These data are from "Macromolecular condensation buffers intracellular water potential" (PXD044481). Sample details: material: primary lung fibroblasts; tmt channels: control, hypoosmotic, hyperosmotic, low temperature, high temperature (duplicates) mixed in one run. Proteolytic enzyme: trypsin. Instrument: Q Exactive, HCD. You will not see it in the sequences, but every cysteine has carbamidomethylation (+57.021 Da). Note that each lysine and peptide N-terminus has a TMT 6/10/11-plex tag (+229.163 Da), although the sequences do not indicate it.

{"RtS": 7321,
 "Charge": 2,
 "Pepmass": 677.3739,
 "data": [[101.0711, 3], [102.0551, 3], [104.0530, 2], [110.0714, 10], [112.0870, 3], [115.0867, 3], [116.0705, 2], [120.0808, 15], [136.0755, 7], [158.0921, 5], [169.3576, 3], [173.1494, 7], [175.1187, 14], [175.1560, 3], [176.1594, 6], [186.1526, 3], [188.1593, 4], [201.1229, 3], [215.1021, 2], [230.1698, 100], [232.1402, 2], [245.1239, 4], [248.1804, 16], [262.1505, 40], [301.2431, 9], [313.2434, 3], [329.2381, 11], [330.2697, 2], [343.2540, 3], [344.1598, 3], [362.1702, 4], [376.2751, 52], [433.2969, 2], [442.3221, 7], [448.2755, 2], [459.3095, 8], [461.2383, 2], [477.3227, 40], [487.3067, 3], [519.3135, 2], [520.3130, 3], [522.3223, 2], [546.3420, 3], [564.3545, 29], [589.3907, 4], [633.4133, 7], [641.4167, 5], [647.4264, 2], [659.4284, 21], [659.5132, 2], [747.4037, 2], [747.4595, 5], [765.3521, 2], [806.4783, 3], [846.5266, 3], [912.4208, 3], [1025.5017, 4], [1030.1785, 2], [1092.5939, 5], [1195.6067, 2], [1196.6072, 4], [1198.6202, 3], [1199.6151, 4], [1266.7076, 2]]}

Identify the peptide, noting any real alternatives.
* VLFTGVMDSR (very high)

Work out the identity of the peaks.
175.1187 (y1), 262.1505 (y2), 765.3521 (y7), 912.4208 (y8), 1025.5017 (y9), 329.2381 (b1), 442.3221 (b2), 589.3907 (b3), 747.4595 (b5), 846.5266 (b6), 1092.5939 (b8), 158.0921 (y1-NH3), 245.1239 (y2-NH3), 301.2431 (a1), 104.0530 (imm. M), 112.0870 (imm. R-NH3), 120.0808 (imm. F), 230.1698 (tag ion)

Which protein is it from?
Mediator of DNA damage checkpoint protein 1 (Mdc1, Q5PSV9), residues 1513 to 1522.

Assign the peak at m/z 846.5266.
m/z 846.5266, ion b6, the first 6 residues (VLFTGV), charge 1+.